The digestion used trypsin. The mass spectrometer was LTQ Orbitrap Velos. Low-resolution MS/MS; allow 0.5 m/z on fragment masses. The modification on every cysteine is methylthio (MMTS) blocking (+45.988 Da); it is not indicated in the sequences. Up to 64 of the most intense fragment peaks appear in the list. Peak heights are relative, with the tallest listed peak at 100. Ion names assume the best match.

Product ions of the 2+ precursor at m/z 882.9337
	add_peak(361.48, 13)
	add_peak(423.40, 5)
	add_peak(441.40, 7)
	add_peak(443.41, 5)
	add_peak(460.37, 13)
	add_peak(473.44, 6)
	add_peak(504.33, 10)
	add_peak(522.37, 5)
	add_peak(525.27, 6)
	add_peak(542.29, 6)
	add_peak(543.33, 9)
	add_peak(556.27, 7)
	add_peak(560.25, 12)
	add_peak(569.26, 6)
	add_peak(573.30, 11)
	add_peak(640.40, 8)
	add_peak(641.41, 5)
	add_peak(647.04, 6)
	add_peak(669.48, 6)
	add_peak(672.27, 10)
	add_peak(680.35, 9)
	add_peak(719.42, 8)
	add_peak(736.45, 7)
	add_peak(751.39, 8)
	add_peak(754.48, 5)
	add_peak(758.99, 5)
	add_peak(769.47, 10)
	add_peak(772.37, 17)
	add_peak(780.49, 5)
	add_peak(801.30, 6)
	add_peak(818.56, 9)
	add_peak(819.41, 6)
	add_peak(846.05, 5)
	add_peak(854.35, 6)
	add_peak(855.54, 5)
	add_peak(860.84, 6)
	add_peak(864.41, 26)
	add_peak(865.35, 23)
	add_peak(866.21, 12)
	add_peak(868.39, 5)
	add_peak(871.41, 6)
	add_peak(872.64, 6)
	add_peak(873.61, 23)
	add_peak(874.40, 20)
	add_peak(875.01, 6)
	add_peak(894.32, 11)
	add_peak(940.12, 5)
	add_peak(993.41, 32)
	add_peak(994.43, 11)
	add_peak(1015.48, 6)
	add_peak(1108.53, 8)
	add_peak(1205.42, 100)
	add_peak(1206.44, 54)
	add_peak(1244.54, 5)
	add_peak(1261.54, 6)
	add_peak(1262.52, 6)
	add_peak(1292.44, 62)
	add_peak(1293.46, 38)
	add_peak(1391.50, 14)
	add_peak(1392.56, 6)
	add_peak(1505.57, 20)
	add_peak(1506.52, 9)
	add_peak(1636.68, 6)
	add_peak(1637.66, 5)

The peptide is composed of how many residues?
15 residues.

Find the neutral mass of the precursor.
A neutral mass of 1763.853 Da follows from (m/z − 1.00728) × 2.

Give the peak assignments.
504.33 y4+, 780.49 y6+ +FE, 894.32 y7+ +N, 993.41 y8+ +V, 1108.53 y9+ +D, 1205.42 y10+ +P, 1292.44 y11+ +S, 1391.50 y12+ +V, 1505.57 y13+ +N, 1636.68 y14+ +M, 560.25 b5+, 772.37 b7+ +PD, 871.41 b8+ +V, 1261.54 b11+ +NFE, 542.29 b5-H2O+, 543.33 b5-NH3+, 640.40 b6-NH3+, 854.35 b8-NH3+, 1244.54 b11-NH3+, 873.61 prec-H2O++, 994.43 y8+ iso1, 1206.44 y10+ iso1, 1262.52 b11+ iso1, 1293.46 y11+ iso1, 1392.56 y12+ iso1, 1506.52 y13+ iso1, 1637.66 y14+ iso1

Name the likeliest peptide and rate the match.
KMNVSPDVNFEELSR (prob. 99%)

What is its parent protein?
AAA+ ATPase domain-containing protein (BEMITA_LOCUS1698, A0A9P0EZM2), residues 362 to 376.